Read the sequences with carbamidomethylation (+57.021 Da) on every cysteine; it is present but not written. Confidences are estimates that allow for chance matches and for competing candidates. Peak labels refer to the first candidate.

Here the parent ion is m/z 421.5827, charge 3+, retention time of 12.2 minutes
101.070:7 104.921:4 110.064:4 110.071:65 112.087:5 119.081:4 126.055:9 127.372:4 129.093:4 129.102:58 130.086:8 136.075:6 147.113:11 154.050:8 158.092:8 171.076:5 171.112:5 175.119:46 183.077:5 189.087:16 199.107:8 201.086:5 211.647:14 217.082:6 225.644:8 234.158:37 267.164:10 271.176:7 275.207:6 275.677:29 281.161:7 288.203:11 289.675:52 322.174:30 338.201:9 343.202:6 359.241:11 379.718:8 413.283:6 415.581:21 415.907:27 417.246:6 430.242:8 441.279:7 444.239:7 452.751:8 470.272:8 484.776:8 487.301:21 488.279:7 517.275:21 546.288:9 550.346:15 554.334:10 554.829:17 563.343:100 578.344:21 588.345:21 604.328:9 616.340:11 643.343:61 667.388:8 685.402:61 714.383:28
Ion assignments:
mz,ion
101.07,Q immonium
110.07,H immonium
112.09,R-NH3 immonium
158.09,y1-NH3
171.11,PT-CO internal
175.12,y1
199.11,PT internal
225.64,b4^2+
271.18,y2-NH3
281.16,b5-NH3^2+
288.20,y2
289.68,b5^2+
338.20,b6^2+
343.20,y6^2+
359.24,y3
379.72,b7-H2O^2+
415.58,precursor-H2O^3+
415.91,precursor-NH3^3+
441.28,AK(+42.05)AQ internal
444.24,b8-NH3^2+
452.75,b8^2+
470.27,y4-NH3
487.30,y4
488.28,b9^2+
550.35,a5
554.33,y10-H2O^2+
554.83,y10-NH3^2+
563.34,y10^2+
578.34,b5
588.35,y5
667.39,y6-H2O
685.40,y6
Candidates:
- HAK(+42.05)AQPTQALR (0.85)
PTMs: trimethylation on K3 | Intensity explained: 58% | Cleavages seen: 8 of 10 | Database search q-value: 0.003 | Protein match: Uncharacterized protein (TGME49_230940, S8F2W9) | Position in protein: 40-50 | Protein's organism: Toxoplasma gondii | Order not fixed by the main ion series: A2-A4

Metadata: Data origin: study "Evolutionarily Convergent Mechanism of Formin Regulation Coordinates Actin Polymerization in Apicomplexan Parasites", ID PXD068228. The sample material stems from Toxoplasma gondii ME49. Recorded for this sample: strain: ME49; extract: in-gel tryptic digest. The sample was digested using trypsin. Note that the instrument was Orbitrap Eclipse.